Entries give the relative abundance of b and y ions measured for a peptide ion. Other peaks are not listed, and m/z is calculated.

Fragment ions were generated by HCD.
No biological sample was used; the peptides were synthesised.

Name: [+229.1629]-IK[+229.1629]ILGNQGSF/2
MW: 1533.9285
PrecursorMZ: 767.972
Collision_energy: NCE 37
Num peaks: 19
166.0863 23 y1
253.1183 14 y2
343.2543 24 b1
438.1983 5 y4
492.3545 34 b5++
549.3760 95 b6++
609.2627 1 y6
613.4053 95 b7++
641.9160 100 b8++
685.4320 45 b9++
700.5121 49 b2
722.3468 3 y7
813.5963 33 b3
926.6803 24 b4
983.7018 15 b5
1097.7446 32 b6
1192.6887 12 y9
1225.8032 5 b7
1282.8247 4 b8

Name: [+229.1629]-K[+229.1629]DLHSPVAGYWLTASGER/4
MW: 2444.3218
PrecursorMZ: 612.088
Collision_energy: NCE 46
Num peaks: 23
175.1190 59 y1
318.2042 11 b4+++
347.2149 9 b5+++
351.7312 63 b2++
361.1830 9 y3
379.5658 12 b6+++
408.2732 37 b3++
412.5886 5 b7+++
448.2150 31 y4
476.8026 70 b4++
519.2521 36 y5
520.3187 100 b5++
568.8450 28 b6++
618.3793 28 b7++
620.2998 71 y6
653.8978 12 b8++
682.4086 24 b9++
702.4550 35 b2
733.3839 32 y7
815.5391 10 b3
919.4632 7 y8
952.5980 10 b4
1039.6300 6 b5

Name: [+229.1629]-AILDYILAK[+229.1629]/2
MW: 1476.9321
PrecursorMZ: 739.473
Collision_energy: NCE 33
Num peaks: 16
301.2073 49 b1
376.2757 51 y1
414.2914 62 b2
447.3128 42 y2
527.3754 35 b3
560.3969 52 y3
642.4024 100 b4
673.4810 25 y4
805.4657 37 b5
836.5443 73 y5
918.5498 39 b6
951.5712 27 y6
1031.6338 23 b7
1064.6553 30 y7
1102.6710 16 b8
1177.7394 16 y8

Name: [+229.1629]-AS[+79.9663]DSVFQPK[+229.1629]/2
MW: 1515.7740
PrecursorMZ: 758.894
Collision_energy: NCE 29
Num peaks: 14
301.2073 16 b1
376.2757 10 y1
468.2057 7 b2
473.3285 100 y2
583.2326 20 b3
601.3871 12 y3
670.2646 4 b4
748.4555 22 y4
769.3331 3 b5
847.5239 3 y5
916.4015 6 b6
934.5559 19 y6
1044.4601 14 b7
1049.5829 9 y7

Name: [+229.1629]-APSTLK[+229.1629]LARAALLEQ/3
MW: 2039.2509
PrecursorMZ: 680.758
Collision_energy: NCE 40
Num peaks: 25
147.0764 51 y1
276.1190 5 y2
301.2073 100 b1
389.2031 3 y3
398.2601 2 b2
485.2921 7 b3
528.8445 43 b6++
585.3865 16 b7++
586.3398 9 b4
620.9051 15 b8++
671.4244 7 y10++
698.9557 4 b9++
699.4238 6 b5
727.9664 4 y11++
734.4742 9 b10++
769.9928 27 b11++
778.4903 3 y12++
800.4625 6 y7
826.5348 28 b12++
870.5327 54 y14++
883.0768 10 b13++
947.5981 11 b14++
984.5837 10 y9
1341.8416 3 y10
1454.9257 3 y11

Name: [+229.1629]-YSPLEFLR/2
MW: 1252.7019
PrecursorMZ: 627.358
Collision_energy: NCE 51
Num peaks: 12
175.1190 83 y1
288.2030 10 y2
393.2336 50 b1
435.2714 18 y3
480.2656 100 b2
564.3140 4 y4
577.3184 7 b3
677.3981 3 y5
690.4024 27 b4
774.4509 7 y6
819.4450 15 b5
861.4828 3 y7

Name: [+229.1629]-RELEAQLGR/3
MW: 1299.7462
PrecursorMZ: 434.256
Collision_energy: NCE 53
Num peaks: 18
175.1190 100 y1
193.6393 58 b1++
232.1404 48 y2
258.1606 38 b2++
314.7026 10 b3++
345.2245 26 y3
379.2239 40 b4++
386.2713 13 b1
414.7425 5 b5++
473.2831 12 y4
478.7718 2 b6++
515.3139 5 b2
544.3202 13 y5
628.3979 3 b3
673.3628 5 y6
757.4406 12 b4
786.4468 2 y7
828.4777 2 b5